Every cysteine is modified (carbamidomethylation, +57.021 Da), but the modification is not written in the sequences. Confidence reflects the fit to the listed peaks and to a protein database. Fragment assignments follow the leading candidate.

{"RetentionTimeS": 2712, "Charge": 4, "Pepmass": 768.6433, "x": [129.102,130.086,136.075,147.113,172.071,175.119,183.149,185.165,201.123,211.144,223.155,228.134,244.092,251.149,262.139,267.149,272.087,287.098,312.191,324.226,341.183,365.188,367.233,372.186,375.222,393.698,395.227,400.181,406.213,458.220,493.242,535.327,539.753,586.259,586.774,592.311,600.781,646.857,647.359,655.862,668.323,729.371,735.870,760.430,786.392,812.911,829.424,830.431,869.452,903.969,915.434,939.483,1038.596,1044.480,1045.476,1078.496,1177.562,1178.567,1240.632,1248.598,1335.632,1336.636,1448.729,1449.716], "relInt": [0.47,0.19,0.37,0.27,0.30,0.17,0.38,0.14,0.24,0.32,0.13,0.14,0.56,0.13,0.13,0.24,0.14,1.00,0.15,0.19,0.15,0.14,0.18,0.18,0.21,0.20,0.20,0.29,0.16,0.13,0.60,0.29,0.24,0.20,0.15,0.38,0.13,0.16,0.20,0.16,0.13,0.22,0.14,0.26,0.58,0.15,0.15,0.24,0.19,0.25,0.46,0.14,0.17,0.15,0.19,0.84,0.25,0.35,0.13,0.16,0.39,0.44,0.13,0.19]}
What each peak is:
m/z 147.113: y1
m/z 406.213: y3
m/z 493.242: y4
m/z 592.311: y5
m/z 729.371: y6
m/z 365.188: y6^2
m/z 786.392: y7
m/z 393.698: y7^2
m/z 915.434: y8
m/z 458.220: y8^2
m/z 1078.496: y9
m/z 539.753: y9^2
m/z 1177.562: y10
m/z 1248.598: y11
m/z 1335.632: y12
m/z 668.323: y12^2
m/z 1448.729: y13
m/z 172.071: b2
m/z 287.098: b3
m/z 400.181: b4
m/z 129.102: y1-18
m/z 130.086: y1-17
m/z 1044.480: b10-18
m/z 1045.476: b10-17
m/z 939.483: b18-17^2
m/z 372.186: a4
m/z 183.149: PL-28 internal
m/z 201.123: LS internal
m/z 211.144: PL internal
m/z 223.155: HI-28 internal
m/z 228.134: IN internal
m/z 251.149: HI internal
m/z 312.191: ITP internal
m/z 324.226: PLL internal
m/z 341.183: PDK internal
m/z 136.075: Imm-Y
m/z 1178.567: y10 13C
m/z 1336.636: y12 13C
Best hit: [+43.0058]-GADINAPDKHHITPLLSAVYEGHVSCVK
Match probability: 0.99
Chemical formula: C134H211N39O42S; Precursor error: +4.8 ppm; Backbone bonds with an ion: 15 of 27; Protein match: Myotrophin (MTPN, P58546); Location: 58-85; Species: Homo sapiens; Precursor neutral mass: 3070.544 Da; Residues the ladder does not order: G1-A2, N5-L15, C26-V27

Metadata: The sample is from Homo sapiens. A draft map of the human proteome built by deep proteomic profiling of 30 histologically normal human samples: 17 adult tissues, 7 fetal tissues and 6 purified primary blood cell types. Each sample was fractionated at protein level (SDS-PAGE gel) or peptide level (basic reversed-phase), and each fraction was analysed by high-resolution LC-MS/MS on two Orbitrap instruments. Experimental condition: clinical group: histologically normal; time: fetal; material: heart; extract: basic reversed-phase peptide fractionation; method: basic reversed-phase fractionation, LTQ Orbitrap Elite; fraction: 27. Enzyme: trypsin. Dissociation method: HCD.